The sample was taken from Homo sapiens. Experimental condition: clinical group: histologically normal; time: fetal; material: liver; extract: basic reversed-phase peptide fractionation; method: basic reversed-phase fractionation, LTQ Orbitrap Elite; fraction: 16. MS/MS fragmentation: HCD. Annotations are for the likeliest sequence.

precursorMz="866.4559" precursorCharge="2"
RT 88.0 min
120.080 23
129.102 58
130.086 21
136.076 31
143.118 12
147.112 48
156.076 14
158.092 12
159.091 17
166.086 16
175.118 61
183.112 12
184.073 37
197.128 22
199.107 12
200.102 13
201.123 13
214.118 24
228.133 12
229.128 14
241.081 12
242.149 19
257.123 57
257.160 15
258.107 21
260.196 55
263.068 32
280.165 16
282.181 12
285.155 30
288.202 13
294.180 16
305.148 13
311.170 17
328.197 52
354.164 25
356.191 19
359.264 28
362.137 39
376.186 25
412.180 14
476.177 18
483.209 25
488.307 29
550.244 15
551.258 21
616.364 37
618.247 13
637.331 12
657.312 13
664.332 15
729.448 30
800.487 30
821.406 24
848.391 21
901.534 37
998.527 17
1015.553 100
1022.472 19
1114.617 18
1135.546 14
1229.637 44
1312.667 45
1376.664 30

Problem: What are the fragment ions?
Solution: 147.11 (y1 +K) | 260.20 (y2 +L) | 359.26 (y3 +V) | 488.31 (y4 +E) | 616.36 (y5 +Q) | 729.45 (y6 +L) | 800.49 (y7 +A) | 901.53 (y8 +T) | 200.10 (b3 +AAG) | 257.12 (b4 +G) | 356.19 (b5 +V) | 618.25 (b7 +M(+15.99)D) | 129.10 (y1-H2O) | 130.09 (y1-NH3) | 229.13 (a4) | 328.20 (a5) | 214.12 (int(GGV)) | 285.16 (int(AGGV)) | 362.14 (int(VM(+15.99)D)) | 476.18 (int(M(+15.99)DVN))

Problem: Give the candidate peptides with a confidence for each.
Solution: AAGGVM(+15.99)DVNTALQEVLK
Estimated confidence: near certain, 99%
Next best: n/a

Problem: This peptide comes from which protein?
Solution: Small ribosomal subunit protein eS12 (RPS12, P25398), residues 7 to 23.